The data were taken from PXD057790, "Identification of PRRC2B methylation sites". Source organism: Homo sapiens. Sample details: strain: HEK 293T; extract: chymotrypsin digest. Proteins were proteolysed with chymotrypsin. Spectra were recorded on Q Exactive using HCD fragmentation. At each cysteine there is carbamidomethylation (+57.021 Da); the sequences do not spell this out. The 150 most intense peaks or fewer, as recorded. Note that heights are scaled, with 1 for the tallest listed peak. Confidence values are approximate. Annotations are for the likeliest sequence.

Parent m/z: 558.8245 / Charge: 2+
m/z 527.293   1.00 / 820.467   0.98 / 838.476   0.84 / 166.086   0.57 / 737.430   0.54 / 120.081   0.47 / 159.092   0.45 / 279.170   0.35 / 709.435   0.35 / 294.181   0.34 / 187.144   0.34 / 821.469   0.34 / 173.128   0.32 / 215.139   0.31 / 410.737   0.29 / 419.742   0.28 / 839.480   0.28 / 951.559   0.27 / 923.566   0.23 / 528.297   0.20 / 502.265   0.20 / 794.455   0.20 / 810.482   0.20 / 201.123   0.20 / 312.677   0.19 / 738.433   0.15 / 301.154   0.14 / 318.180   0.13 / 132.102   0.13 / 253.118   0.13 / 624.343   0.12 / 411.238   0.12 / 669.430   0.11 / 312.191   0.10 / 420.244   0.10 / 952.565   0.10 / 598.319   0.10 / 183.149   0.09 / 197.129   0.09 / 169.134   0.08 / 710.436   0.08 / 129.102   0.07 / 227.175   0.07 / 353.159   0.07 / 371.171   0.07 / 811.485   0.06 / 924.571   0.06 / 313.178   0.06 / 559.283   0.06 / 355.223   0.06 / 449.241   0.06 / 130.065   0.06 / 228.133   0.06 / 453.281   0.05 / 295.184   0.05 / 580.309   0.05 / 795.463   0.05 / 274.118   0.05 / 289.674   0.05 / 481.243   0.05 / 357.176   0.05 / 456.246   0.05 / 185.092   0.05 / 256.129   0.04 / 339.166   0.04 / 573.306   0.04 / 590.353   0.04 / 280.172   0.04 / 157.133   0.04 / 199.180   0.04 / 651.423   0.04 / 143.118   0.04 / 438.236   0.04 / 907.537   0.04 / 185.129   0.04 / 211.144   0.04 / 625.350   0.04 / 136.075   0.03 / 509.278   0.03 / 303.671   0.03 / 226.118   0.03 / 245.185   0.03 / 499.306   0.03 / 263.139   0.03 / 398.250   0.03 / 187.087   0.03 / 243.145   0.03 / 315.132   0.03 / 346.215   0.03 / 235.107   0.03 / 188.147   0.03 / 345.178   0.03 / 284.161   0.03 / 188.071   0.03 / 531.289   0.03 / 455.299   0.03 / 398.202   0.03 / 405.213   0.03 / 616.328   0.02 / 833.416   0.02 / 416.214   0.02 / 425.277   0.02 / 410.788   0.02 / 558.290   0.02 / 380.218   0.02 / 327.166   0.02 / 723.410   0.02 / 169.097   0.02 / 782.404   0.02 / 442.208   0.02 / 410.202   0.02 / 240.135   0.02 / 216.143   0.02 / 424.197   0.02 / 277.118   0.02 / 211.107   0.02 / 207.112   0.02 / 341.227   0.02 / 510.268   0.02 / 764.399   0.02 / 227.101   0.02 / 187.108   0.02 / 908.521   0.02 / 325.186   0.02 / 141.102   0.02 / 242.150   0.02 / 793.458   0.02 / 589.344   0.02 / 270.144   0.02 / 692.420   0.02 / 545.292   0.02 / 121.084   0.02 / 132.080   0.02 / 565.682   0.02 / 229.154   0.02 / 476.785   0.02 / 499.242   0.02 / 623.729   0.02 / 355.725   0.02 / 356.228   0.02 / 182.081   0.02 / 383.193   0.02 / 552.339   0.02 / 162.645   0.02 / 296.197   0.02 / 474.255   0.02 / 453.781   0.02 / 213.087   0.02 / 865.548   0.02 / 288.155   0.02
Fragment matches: 166.086 is y1+; 279.170 is y2+; 380.218 is y3+; 590.353 is y5+; 341.227 is b3+; 398.250 is b4+; 527.293 is b5+; 624.343 is b6+; 312.677 is b6++; 737.430 is b7+; 838.476 is b8+; 419.742 is b8++; 951.559 is b9+; 509.278 is b5-H2O+; 510.268 is b5-NH3+; 303.671 is b6-H2O++; 820.467 is b8-H2O+; 410.737 is b8-H2O++; 709.435 is a7+; 810.482 is a8+; 923.566 is a9+; 157.133 is AL-CO internal; 183.149 is PI-CO internal; 185.129 is AL internal; 187.144 is IT-CO internal; 197.129 is IT-H2O internal; 211.144 is PI internal; 215.139 is IT internal; 227.101 is EP internal; 242.150 is ALG internal; 294.181 is PIT-H2O internal; 312.191 is PIT internal; 425.277 is PITL internal; 120.081 is imm. F; 121.084 is imm. F 13C; 188.147 is IT-CO internal 13C; 216.143 is IT internal 13C; 280.172 is y2+ 13C; 295.184 is PIT-H2O internal 13C; 313.178 is b6++ 13C; 411.238 is b8-H2O++ 13C; 420.244 is b8++ 13C; 528.297 is b5+ 13C; 625.350 is b6+ 13C; 710.436 is a7+ 13C; 738.433 is b7+ 13C; 811.485 is a8+ 13C; 821.469 is b8-H2O+ 13C; 839.480 is b8+ 13C; 924.571 is a9+ 13C; 952.565 is b9+ 13C
Call: RALGEPITLF (near certain)
Modified residues: none
Molecular formula: C52H85N13O14
Monoisotopic mass: 1115.6339 Da
Error: +0.5 ppm
Share of listed intensity explained: 68%
Protein: U4/U6 small nuclear ribonucleoprotein Prp4 (PRPF4, O43172)
Location: 113-122
Taxon: Homo sapiens
Measured neutral mass: 1115.634 Da
Order not fixed by the main ion series: R1-L3